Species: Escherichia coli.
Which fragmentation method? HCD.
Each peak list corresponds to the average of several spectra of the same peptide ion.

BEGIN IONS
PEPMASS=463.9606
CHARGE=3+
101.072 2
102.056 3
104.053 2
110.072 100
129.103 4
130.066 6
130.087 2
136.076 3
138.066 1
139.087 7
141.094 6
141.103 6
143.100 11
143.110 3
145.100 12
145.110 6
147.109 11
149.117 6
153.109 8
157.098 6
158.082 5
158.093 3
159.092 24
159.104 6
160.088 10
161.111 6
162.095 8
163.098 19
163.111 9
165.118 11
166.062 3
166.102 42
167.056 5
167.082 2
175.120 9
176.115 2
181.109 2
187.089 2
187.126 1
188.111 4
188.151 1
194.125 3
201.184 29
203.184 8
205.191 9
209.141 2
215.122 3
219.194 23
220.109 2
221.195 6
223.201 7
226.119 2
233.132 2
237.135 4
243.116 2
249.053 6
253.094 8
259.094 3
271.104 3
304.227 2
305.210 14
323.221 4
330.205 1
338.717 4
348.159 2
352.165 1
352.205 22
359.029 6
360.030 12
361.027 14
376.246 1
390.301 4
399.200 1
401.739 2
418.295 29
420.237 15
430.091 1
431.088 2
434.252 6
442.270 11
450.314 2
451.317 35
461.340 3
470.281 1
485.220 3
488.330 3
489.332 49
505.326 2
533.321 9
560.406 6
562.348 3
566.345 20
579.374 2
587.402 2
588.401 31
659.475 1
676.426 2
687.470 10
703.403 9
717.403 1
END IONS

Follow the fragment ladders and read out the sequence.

The precursor's neutral mass is 1388.860 Da, given m/z 463.9606 and charge 3+.

Take water plus a proton (19.018) as the start and read the y series from the C-terminus:
y1 451.317: +432.299 = K(+304.21)
y2 566.345: +115.028 = D
y3 703.403: +137.058 = H
Step from the last y ion to MH+: 686.46 = a gap, left open

The b ions, taken from the N-terminus, build up from a proton (1.007):
b1 418.295: +417.288 = L/I with the terminal +304.21
b2 489.332: +71.037 = A
b3 588.401: +99.069 = V
b4 687.470: +99.069 = V
The whole peptide (MH+ - H2O) lies 684.39 above the last b ion, matching a gap, left open

The match is the peptide [+304.2054]-LAVVHDK[+304.2054]. Its calculated mass is 1388.860 Da. The ladders do not distinguish L from I.

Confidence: almost certain, 99%
Annotated peaks:
110.072,immonium H
489.332,b2
451.317,y1
588.401,b3
418.295,b1
352.205,y3++
566.345,y2
305.210,whole tag
442.270,y5-H2O++
687.470,b4
703.403,y3
560.406,a3
390.301,a1
461.340,a2
401.739,y4++
470.281,b6++
352.165,int(VHD)
659.475,a4